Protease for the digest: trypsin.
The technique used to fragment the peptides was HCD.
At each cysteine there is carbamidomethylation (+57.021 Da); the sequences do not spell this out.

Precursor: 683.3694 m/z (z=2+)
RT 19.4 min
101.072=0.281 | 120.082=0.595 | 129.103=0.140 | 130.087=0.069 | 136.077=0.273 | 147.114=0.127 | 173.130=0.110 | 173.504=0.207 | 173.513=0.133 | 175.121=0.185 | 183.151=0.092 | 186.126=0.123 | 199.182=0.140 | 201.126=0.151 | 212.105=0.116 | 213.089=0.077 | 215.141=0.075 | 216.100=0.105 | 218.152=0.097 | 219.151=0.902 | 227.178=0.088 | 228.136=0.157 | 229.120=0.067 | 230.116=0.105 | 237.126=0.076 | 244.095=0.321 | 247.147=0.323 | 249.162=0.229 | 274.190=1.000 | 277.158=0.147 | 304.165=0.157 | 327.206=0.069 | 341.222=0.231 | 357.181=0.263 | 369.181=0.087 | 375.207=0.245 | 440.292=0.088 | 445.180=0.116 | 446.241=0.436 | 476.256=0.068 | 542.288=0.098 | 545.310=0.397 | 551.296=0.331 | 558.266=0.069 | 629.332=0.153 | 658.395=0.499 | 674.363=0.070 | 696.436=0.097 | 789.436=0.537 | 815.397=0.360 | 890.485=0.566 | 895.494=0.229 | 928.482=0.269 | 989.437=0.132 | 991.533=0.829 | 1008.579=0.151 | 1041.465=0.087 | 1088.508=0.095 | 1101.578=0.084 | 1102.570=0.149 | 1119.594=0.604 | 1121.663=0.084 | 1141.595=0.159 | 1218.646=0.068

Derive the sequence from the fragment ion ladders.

Charge 2+ and m/z 683.3694 put the neutral mass of the precursor at 1364.724 Da.

y ladder, starting at 19.018 for water plus a proton, read from the C-terminus:
y1 175.121: +156.103 = R
y2 274.190: +99.069 = V
y4 446.241: +172.051 = tentatively D + G, order unknown
y5 545.310: +99.069 = V
y6 658.395: +113.085 = L/I
y7 789.436: +131.041 = M
y8 890.485: +101.049 = T
y9 991.533: +101.048 = T
y10 1119.594: +128.061 = Q
Gap from the last y ion to MH+: 246.14 = tentatively F + V, order unknown

The b series is read from the N-terminus and starts from a proton (1.007):
b2 247.147: +246.140 = tentatively F + V, order unknown
b3 375.207: +128.060 = Q
b4 476.256: +101.049 = T

The steps fix {246.140}QTTMLV{172.051}VR, where a mass stands for residues that they leave open. Each L may be isoleucine.

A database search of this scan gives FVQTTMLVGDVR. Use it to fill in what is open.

The gap of 246.140 is FV, calculated 246.137.
The gap of 172.051 is GD, calculated 172.048.
Its calculated mass is 1364.712 Da, and the precursor gives 1364.724.

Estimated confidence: firm
Peak labels:
101.072 → imm Q
120.082 → imm F
175.121 → y1
212.105 → internal QT-H2O
219.151 → a2
228.136 → internal VQ
230.116 → internal QT
247.147 → b2
274.190 → y2
375.207 → b3
446.241 → y4
476.256 → b4
545.310 → y5
551.296 → y10-H2O 2+
658.395 → y6
674.363 → parent-H2O 2+
789.436 → y7
890.485 → y8
991.533 → y9
1101.578 → y10-H2O
1102.570 → y10-NH3
1119.594 → y10